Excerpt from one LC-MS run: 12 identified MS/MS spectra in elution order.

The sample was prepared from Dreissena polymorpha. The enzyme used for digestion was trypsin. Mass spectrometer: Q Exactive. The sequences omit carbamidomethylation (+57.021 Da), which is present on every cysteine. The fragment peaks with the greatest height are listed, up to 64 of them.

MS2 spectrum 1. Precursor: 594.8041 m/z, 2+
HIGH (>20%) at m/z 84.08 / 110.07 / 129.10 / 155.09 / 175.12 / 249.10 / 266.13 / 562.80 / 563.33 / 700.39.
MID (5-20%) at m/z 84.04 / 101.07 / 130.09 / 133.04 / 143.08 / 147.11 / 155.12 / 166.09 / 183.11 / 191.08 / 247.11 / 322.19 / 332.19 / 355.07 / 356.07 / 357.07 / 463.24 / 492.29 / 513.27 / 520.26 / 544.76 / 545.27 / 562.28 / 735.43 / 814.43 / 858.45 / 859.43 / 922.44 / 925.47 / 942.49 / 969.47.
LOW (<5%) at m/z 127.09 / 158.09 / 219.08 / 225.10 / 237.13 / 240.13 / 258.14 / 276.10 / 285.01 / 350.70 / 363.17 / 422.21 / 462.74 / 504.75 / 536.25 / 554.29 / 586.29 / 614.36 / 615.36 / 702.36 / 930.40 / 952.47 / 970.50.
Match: VM(+15.99)QNHAAVFR
Match probability: 90%
Formula: C51H81N17O14S
From protein: succinate dehydrogenase (DPMN_021450, A0A9D4NM66)
Protein's organism: Dreissena polymorpha
Precursor neutral mass: 1187.594 Da
Ions assigned:
- immonium Q-NH3, 84.04
- immonium Q, 101.07
- immonium H, 110.07
- y1-NH3, 158.09
- y1, 175.12
- b2-CH4SO, 183.11
- b2, 247.11
- y2, 322.19
- y6++, 350.70
- y8-NH3++, 463.24
- y4, 492.29
- y9-CH4SO++, 513.27
- y9++, 545.27
- parent-CH4SO++, 562.80
- y5, 563.33
- parent-NH3++, 586.29
- y6, 700.39
- y7, 814.43
- y8-NH3, 925.47
- y8, 942.49

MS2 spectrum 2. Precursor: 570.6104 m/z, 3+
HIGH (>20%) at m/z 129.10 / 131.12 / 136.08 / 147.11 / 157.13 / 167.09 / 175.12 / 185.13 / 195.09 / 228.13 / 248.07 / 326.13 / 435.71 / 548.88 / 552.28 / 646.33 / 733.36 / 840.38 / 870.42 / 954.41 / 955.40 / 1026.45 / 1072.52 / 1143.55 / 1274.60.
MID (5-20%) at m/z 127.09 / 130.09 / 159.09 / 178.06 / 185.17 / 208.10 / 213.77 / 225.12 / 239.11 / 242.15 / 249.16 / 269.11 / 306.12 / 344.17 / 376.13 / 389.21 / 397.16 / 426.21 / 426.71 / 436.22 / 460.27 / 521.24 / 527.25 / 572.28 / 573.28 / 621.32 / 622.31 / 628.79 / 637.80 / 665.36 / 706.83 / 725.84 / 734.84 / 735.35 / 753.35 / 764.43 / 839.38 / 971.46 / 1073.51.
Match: LQGHMATTHSGEVWR
Match probability: 99%
Formula: C73H112N24O22S
From protein: Protein kinase domain-containing protein (DPMN_108067, A0A9D4K8C6)
Protein's organism: Dreissena polymorpha
Precursor neutral mass: 1708.809 Da
Ions assigned:
- immonium W, 159.09
- y1, 175.12
- b2-NH3, 225.12
- b2, 242.15
- internal GHM, 326.13
- y2-NH3, 344.17
- y7-H2O++, 426.71
- y7++, 435.71
- y3, 460.27
- y10++, 572.28
- y11-H2O++, 628.79
- y11++, 637.80
- y5, 646.33
- y13-H2O++, 725.84
- y6, 733.36
- y13++, 734.84
- y13++ M+1, 735.35
- y7, 870.42
- y8, 971.46
- y9, 1072.52
- y10, 1143.55
- y11, 1274.60

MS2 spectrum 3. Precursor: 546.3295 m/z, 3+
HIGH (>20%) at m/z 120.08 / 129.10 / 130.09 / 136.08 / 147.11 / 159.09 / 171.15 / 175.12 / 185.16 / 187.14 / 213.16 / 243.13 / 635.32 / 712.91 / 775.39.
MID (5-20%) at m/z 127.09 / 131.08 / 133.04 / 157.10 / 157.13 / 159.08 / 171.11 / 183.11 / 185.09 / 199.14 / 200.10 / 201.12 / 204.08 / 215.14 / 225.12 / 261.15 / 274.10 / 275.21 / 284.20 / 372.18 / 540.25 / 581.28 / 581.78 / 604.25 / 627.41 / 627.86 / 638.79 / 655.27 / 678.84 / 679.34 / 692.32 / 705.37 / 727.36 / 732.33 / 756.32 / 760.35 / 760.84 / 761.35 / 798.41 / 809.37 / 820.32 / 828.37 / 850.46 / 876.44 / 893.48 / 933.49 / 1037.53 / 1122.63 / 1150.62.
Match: VLAVAADVRDPAAIKK
Match probability: 90%
Formula: C73H129N21O21
From protein: 2,4-dienoyl-CoA reductase, mitochondrial (DPMN_170479, A0A9D4DZC3)
Protein's organism: Dreissena polymorpha
Precursor neutral mass: 1635.967 Da
Ions assigned:
- y1-H2O, 129.10
- y1-NH3, 130.09
- y1, 147.11
- a2, 185.16
- b2, 213.16
- y2, 275.21
- b3, 284.20
- y6, 627.41
- y12++, 627.86
- y14++, 712.91

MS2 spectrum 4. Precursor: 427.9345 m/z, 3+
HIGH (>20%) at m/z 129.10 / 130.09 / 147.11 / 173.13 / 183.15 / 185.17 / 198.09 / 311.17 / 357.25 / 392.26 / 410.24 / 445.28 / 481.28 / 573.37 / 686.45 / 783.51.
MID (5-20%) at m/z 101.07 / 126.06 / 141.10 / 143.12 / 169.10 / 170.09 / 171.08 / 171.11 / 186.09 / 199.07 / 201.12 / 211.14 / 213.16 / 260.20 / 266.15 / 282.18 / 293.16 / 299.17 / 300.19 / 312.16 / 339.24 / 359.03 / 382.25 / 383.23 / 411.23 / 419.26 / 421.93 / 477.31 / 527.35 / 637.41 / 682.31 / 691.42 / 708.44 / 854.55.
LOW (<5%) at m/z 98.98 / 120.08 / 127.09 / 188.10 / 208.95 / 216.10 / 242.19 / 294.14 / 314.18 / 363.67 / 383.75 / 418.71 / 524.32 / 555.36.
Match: QSLVAPLKGQLK
Match probability: 99%
Formula: C58H104N16O16
From protein: MD-2-related lipid-recognition domain-containing protein (DPMN_108049, A0A9D4K845)
Protein's organism: Dreissena polymorpha
Precursor neutral mass: 1280.782 Da
Ions assigned:
- a1, 101.07
- y1-H2O, 129.10
- y1-NH3, 130.09
- internal AP-CO, 141.10
- internal VA-CO, 143.12
- y1, 147.11
- internal AP, 169.10
- internal VA, 171.11
- internal SL-CO, 173.13
- internal PL-CO, 183.15
- internal LV-CO, 185.17
- internal GQ, 186.09
- a2, 188.10
- b2-H2O, 198.09
- b2-NH3, 199.07
- internal SL, 201.12
- internal PL, 211.14
- internal LV, 213.16
- b2, 216.10
- y2-H2O, 242.19
- y2, 260.20
- internal APL, 282.18
- internal GQL, 299.17
- internal SLV, 300.19
- b3-H2O, 311.17
- b3-NH3, 312.16
- internal KGQ, 314.18
- internal PLK, 339.24
- y7-NH3++, 383.75
- y7++, 392.26
- b4-H2O, 410.24
- b8++, 419.26
- parent-H2O+++, 421.93
- y4, 445.28
- y9++, 477.31
- b5-H2O, 481.28
- internal PLKGQ, 524.32
- y5, 573.37
- internal PLKGQL, 637.41
- y6, 686.45
- b7-H2O, 691.42
- y7, 783.51
- y8, 854.55

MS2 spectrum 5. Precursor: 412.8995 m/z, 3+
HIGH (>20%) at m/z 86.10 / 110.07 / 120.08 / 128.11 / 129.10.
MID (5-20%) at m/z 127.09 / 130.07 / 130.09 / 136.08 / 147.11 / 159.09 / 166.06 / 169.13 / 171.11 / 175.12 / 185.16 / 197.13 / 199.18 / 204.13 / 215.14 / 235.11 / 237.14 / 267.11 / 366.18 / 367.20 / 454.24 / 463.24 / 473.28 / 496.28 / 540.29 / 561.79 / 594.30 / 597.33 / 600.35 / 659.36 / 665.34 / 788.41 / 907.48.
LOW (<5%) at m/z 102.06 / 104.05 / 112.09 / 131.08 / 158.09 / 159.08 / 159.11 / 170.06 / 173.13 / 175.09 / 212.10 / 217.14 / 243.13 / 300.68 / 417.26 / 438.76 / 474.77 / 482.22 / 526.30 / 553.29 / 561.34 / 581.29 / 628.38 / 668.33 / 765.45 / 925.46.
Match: VIVHEWGQLR
Match probability: 99%
Formula: C57H89N17O14
Precursor neutral mass: 1235.677 Da
Ions assigned:
- immonium L/I, 86.10
- immonium E, 102.06
- immonium H, 110.07
- immonium R-NH3, 112.09
- y1-NH3, 158.09
- immonium W, 159.09
- y1, 175.12
- a2, 185.16
- internal VHE, 366.18
- y7++, 463.24
- y4, 473.28
- y5, 659.36
- y6, 788.41
- y7, 925.46

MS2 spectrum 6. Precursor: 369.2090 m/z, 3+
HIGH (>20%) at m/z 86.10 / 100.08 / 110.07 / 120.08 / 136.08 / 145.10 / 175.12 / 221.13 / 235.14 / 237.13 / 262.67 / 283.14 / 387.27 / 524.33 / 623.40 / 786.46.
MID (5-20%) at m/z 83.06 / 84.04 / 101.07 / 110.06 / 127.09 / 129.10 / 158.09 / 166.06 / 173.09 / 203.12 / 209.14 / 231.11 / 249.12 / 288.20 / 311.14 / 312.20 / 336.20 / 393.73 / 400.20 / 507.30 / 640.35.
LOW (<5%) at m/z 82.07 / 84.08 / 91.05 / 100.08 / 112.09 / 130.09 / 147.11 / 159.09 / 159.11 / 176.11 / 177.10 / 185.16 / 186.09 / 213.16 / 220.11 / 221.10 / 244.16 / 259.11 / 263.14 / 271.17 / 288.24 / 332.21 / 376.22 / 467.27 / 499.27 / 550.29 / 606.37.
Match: ATFYVHVLR
Match probability: 99%
Formula: C53H80N14O12
From protein: Coatomer subunit gamma (DPMN_129937, A0A9D4JYQ5)
Protein's organism: Dreissena polymorpha
Precursor neutral mass: 1104.605 Da
Ions assigned:
- immonium L/I, 86.10
- immonium H, 110.07
- immonium R-NH3, 112.09
- immonium F, 120.08
- immonium Y, 136.08
- a2, 145.10
- y1-NH3, 158.09
- b2, 173.09
- y1, 175.12
- internal VL-CO, 185.16
- internal VH-CO, 209.14
- internal VL, 213.16
- internal TF-CO, 221.13
- internal TF-H2O, 231.11
- internal YV-CO, 235.14
- internal VH, 237.13
- internal TF, 249.12
- y4++, 262.67
- internal YV, 263.14
- y2-NH3, 271.17
- internal FY-CO, 283.14
- y2, 288.20
- internal FY, 311.14
- y5++, 312.20
- internal VHV, 336.20
- y3, 387.27
- y6++, 393.73
- internal YVH, 400.20
- y7++, 467.27
- internal YVHV, 499.27
- y4-NH3, 507.30
- y4, 524.33
- y5-NH3, 606.37
- y5, 623.40
- y6, 786.46

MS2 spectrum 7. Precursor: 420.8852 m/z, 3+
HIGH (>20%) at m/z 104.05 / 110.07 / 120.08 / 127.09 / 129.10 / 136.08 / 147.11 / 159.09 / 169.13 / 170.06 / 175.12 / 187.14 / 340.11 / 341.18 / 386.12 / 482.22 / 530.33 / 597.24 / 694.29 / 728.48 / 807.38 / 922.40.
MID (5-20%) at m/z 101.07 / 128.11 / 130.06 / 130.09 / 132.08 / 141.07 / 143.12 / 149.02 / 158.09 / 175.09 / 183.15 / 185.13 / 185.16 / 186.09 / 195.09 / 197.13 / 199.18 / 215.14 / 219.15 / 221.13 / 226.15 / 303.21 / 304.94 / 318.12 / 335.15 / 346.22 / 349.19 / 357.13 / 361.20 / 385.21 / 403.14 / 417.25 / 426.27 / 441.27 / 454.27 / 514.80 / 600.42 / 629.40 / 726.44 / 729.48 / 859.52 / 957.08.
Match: LPKDLPDFCR
Match probability: 99%
Formula: C56H89N15O16S
From protein: DJ-1/PfpI domain-containing protein (DPMN_169386, A0A9D4DUK1)
Protein's organism: Dreissena polymorpha
Precursor neutral mass: 1259.634 Da
Ions assigned:
- immonium F, 120.08
- y1-NH3, 158.09
- y1, 175.12
- a2, 183.15
- y2-NH3, 318.12
- y2, 335.15
- internal PKD, 341.18
- a4, 426.27
- b4, 454.27
- y3, 482.22
- y4, 597.24
- y5, 694.29
- y6, 807.38
- y7, 922.40

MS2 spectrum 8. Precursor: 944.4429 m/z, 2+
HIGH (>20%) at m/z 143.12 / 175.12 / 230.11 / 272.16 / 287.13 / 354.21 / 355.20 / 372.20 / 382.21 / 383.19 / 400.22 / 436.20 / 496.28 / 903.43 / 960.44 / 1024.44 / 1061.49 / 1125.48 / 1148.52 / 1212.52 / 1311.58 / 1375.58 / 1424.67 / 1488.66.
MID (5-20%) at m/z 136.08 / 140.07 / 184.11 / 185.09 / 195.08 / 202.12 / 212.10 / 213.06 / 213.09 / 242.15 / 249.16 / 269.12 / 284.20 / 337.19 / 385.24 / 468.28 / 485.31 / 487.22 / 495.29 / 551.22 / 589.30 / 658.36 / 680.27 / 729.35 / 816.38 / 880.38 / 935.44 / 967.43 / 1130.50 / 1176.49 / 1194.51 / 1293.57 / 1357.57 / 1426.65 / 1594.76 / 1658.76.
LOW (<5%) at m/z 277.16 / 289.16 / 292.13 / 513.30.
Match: QTGILYSTGSSLEDM(+15.99)NR
Match probability: 99%
Formula: C77H126N22O31S
From protein: Fascin (DPMN_023724, A0A9D4LMM8)
Protein's organism: Dreissena polymorpha
Precursor neutral mass: 1886.871 Da
Ions assigned:
- immonium Y, 136.08
- y1, 175.12
- a2, 202.12
- b2-H2O, 212.10
- b2-NH3, 213.09
- b2, 230.11
- internal LY-CO, 249.16
- b3-H2O, 269.12
- internal TGI, 272.16
- internal LY, 277.16
- internal GIL, 284.20
- b3, 287.13
- y2, 289.16
- y3-CH4SO, 372.20
- b4-H2O, 382.21
- b4-NH3, 383.19
- internal TGIL, 385.24
- b4, 400.22
- y3, 436.20
- a5, 485.31
- y4-CH4SO, 487.22
- b5-H2O, 495.29
- b5-NH3, 496.28
- b5, 513.30
- y4, 551.22
- b6-H2O, 658.36
- y5, 680.27
- y6-CH4SO, 729.35
- y7-CH4SO, 816.38
- y7, 880.38
- parent-H2O++, 935.44
- y9-CH4SO, 960.44
- y9, 1024.44
- y10-CH4SO, 1061.49
- y10, 1125.48
- y11-CH4SO, 1148.52
- y11-H2O, 1194.51
- y11, 1212.52
- y12-CH4SO, 1311.58
- y12-H2O, 1357.57
- y12, 1375.58
- y13-CH4SO, 1424.67
- y13, 1488.66
- y15-CH4SO, 1594.76
- y15, 1658.76

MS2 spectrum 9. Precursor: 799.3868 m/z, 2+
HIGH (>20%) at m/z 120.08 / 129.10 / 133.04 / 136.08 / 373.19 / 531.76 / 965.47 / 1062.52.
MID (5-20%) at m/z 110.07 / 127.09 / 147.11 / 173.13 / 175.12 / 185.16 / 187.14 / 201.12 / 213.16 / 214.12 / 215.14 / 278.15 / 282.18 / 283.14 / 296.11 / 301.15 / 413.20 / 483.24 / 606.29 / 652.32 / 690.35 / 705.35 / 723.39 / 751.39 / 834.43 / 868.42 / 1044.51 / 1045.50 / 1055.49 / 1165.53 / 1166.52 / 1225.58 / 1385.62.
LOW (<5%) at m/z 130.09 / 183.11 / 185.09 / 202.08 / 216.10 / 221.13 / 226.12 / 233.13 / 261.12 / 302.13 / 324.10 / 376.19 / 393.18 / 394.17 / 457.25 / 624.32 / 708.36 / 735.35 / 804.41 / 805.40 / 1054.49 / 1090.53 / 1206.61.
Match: LVCYPPYVTENSR
Match probability: 99%
Formula: C71H108N18O22S
From protein: Sushi, von Willebrand factor type A, EGF and pentraxin domain-containing protein 1 (DPMN_082738, A0A9D3Y9T2)
Protein's organism: Dreissena polymorpha
Precursor neutral mass: 1596.759 Da
Ions assigned:
- immonium C(cam), 133.04
- immonium Y, 136.08
- internal VT-CO, 173.13
- y1, 175.12
- internal VT-H2O, 183.11
- a2, 185.16
- internal VT, 201.12
- internal NS, 202.08
- b2, 213.16
- internal YP-CO, 233.13
- internal YP, 261.12
- internal CY-CO, 296.11
- internal CY, 324.10
- b3, 373.19
- y3, 376.19
- internal PPYV, 457.25
- y8++, 483.24
- y9++, 531.76
- y5, 606.29
- y6, 705.35
- y7, 868.42
- y8, 965.47
- y9-H2O, 1044.51
- y9-NH3, 1045.50
- y9, 1062.52
- y10, 1225.58
- y11, 1385.62

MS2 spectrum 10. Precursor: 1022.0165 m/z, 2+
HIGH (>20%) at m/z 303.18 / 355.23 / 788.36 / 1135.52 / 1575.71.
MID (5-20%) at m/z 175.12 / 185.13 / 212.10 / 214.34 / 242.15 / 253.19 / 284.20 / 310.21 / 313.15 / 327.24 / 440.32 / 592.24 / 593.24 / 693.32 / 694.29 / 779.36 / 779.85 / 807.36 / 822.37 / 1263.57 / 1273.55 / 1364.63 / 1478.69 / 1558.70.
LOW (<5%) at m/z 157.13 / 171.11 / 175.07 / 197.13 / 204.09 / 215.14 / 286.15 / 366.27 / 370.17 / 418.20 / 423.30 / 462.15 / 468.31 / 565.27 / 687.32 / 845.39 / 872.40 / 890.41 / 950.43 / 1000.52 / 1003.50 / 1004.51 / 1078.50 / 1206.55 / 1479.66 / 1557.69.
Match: IALGLPNTGAGQQEQFDQR
Match probability: 98%
Formula: C87H139N27O30
From protein: SKI-interacting protein SKIP SNW domain-containing protein (DPMN_096645, A0A9D4L9K2)
Protein's organism: Dreissena polymorpha
Precursor neutral mass: 2042.018 Da
Ions assigned:
- a2, 157.13
- internal LG, 171.11
- y1, 175.12
- b2, 185.13
- internal PN, 212.10
- internal ALG, 242.15
- internal LGL, 284.20
- y2-NH3, 286.15
- y2, 303.18
- internal PNT, 313.15
- a4, 327.24
- b4, 355.23
- internal PNTG, 370.17
- y3, 418.20
- a5, 440.32
- b5, 468.31
- y4, 565.27
- y5, 693.32
- y14-H2O++, 779.36
- y14-NH3++, 779.85
- y14++, 788.36
- y6, 822.37
- y7, 950.43
- y8, 1078.50
- y9, 1135.52
- y10, 1206.55
- y11, 1263.57
- y12, 1364.63
- y14-H2O, 1557.69
- y14-NH3, 1558.70
- y14, 1575.71

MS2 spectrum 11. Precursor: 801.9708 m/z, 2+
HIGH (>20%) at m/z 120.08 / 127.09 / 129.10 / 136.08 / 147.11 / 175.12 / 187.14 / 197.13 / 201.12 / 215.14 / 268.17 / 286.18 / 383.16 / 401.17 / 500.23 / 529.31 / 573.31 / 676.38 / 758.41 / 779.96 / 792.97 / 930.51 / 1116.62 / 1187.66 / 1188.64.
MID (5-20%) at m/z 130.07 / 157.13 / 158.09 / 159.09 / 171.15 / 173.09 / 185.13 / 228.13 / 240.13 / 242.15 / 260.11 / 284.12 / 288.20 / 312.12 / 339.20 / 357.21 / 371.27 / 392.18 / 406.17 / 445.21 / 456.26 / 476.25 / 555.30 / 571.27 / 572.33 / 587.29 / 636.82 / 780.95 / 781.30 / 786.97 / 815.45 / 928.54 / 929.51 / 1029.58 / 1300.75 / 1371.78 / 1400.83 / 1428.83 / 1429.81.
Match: ITAIASTIRFPGSLR
Match probability: 90%
Formula: C72H123N21O20
From protein: Uncharacterized protein (DPMN_001921, A0A9D4RQR9)
Protein's organism: Dreissena polymorpha
Precursor neutral mass: 1601.927 Da
Ions assigned:
- immonium F, 120.08
- internal AI-CO, 157.13
- y1-NH3, 158.09
- internal TA, 173.09
- y1, 175.12
- internal AI, 185.13
- a2, 187.14
- b2-H2O, 197.13
- internal SL, 201.12
- b2, 215.14
- b3-H2O, 268.17
- b3, 286.18
- y2, 288.20
- internal TAIA, 357.21
- y5, 529.31
- y6, 676.38
- parent-H2O++, 792.97
- y7-NH3, 815.45
- y8-NH3, 928.54
- y9-NH3, 1029.58
- y10-NH3, 1116.62
- y11-NH3, 1187.66
- y12-NH3, 1300.75
- y13-NH3, 1371.78
- a14, 1400.83
- b14, 1428.83

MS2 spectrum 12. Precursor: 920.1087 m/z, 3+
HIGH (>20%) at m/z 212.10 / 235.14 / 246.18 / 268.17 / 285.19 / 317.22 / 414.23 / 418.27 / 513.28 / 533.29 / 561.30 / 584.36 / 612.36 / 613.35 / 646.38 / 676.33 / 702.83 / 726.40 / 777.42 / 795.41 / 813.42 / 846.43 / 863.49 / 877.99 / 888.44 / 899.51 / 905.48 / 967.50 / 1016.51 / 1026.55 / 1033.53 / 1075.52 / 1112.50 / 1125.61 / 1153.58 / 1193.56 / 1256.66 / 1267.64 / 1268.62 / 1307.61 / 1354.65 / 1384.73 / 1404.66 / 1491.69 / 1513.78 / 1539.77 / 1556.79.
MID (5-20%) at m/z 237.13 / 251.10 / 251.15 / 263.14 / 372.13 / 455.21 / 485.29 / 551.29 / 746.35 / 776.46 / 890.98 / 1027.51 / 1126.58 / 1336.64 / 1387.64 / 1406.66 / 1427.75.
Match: YVIHVNSPGWNSPNCQQMLDTAVK
Match probability: 99%
Formula: C120H184N34O37S2
From protein: Histone H2A (DPMN_026831, A0A9D4LTB6)
Protein's organism: Dreissena polymorpha
Precursor neutral mass: 2757.304 Da
Ions assigned:
- internal PN, 212.10
- a2, 235.14
- internal HV, 237.13
- y2, 246.18
- internal IH, 251.15
- b2, 263.14
- y3, 317.22
- internal PNC, 372.13
- y4, 418.27
- internal PGWN, 455.21
- a4, 485.29
- b4, 513.28
- y5, 533.29
- b5, 612.36
- y6, 646.38
- y12++, 702.83
- b6, 726.40
- y13++, 746.35
- y7, 777.42
- b7-H2O, 795.41
- b7, 813.42
- y8-NH3, 888.44
- y8, 905.48
- b9, 967.50
- y9-NH3, 1016.51
- y9, 1033.53
- b10, 1153.58
- y10, 1193.56
- y11, 1307.61
- b12-H2O, 1336.64
- b12, 1354.65
- y12-NH3, 1387.64
- y12, 1404.66
- y13, 1491.69